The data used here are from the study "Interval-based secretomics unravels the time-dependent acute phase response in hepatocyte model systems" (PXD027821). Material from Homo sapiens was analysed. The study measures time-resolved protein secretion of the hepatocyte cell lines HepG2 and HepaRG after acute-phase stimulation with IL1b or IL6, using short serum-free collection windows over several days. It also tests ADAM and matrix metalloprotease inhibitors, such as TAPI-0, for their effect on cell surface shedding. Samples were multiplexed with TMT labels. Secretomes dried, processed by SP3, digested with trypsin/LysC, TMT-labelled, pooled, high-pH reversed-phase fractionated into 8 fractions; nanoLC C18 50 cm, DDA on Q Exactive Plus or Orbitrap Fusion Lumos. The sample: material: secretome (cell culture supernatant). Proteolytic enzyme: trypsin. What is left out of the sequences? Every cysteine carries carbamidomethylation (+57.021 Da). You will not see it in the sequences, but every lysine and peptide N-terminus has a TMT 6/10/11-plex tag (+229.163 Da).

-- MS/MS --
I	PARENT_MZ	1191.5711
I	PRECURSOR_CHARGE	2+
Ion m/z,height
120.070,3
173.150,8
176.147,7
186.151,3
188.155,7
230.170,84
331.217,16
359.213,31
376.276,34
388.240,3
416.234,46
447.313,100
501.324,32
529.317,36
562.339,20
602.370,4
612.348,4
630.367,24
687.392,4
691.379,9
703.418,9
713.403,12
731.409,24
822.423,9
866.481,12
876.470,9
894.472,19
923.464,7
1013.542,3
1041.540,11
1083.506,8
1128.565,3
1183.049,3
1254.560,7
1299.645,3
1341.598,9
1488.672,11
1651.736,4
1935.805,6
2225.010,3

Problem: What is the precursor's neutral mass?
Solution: 2381.128 Da. Working: subtract the proton mass 1.00728 from the m/z, then multiply by 2.

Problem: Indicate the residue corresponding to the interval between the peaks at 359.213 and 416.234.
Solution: The two peaks differ by 57.021; this matches glycine (G), residue mass 57.021.

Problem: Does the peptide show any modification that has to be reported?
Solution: No, none.

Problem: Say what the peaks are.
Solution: y1 = 376.276, y2 = 447.313, y3 = 562.339, y4 = 691.379, y5 = 822.423, y6 = 923.464, y7 = 1083.506, y9 = 1254.560, y10 = 1341.598, y11 = 1488.672, y12 = 1651.736, b1 = 359.213, b2 = 416.234, b3 = 529.317, b4 = 630.367, b5 = 731.409, b6 = 894.472, b7 = 1041.540, b8 = 1128.565, b10 = 1299.645, b15 = 1935.805, b4-H2O = 612.348, b5-H2O = 713.403, b6-H2O = 876.470, a1 = 331.217, a2 = 388.240, a3 = 501.324, a4 = 602.370, a5 = 703.418, a6 = 866.481, precursor-NH3++ = 1183.049, tag ion = 230.170

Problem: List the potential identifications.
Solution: EGITTYFSGNCTMEDAK - 99%

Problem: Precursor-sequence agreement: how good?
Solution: The error is -0.4 ppm relative to the theoretical m/z of 1191.5715.